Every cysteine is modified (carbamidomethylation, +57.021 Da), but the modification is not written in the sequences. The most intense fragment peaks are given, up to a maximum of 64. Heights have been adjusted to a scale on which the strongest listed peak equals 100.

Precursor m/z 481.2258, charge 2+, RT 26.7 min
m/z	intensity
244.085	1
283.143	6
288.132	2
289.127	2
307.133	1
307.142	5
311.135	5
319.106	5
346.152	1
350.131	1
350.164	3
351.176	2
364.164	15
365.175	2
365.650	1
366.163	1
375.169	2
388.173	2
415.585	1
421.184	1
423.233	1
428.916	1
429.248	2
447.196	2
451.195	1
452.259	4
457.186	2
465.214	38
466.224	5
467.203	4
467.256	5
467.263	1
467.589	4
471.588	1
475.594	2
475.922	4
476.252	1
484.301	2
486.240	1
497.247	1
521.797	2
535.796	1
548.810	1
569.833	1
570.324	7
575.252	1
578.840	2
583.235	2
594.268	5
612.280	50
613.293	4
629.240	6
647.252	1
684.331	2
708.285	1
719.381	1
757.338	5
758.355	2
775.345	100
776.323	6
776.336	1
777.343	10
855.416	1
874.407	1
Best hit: SVYFTGCK
Probability: 99%
Elemental formula: C43H64N10O13S; Theoretical neutral mass: 960.4375 Da; Source protein: Solute-binding protein family 5 domain-containing protein (NEF87_000722, A0ABY6HPX9); Position in protein: 538-545; Neutral mass: 960.437 Da; Residues the ladder does not order: C7-K8
Fragment annotation: 307.142 [y2] | 319.106 [internal-TGC] | 346.152 [y3-H2O] | 350.164 [b3] | 364.164 [y3] | 388.173 [y6++] | 447.196 [y4-H2O] | 465.214 [y4] | 497.247 [b4] | 594.268 [y5-H2O] | 612.280 [y5] | 757.338 [y6-H2O] | 775.345 [y6] | 874.407 [y7]

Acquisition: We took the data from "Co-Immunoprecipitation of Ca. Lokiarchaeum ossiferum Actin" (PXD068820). The sample under study is from Candidatus Lokiarchaeum ossiferum. Recorded for this sample: material: formaldehyde-crosslinked cell lysate; treatment: anti-Lokiactin antibody pull-down; extract: immunoprecipitation, on-bead digest. The digest was prepared with trypsin. Instrument | timsTOF HT.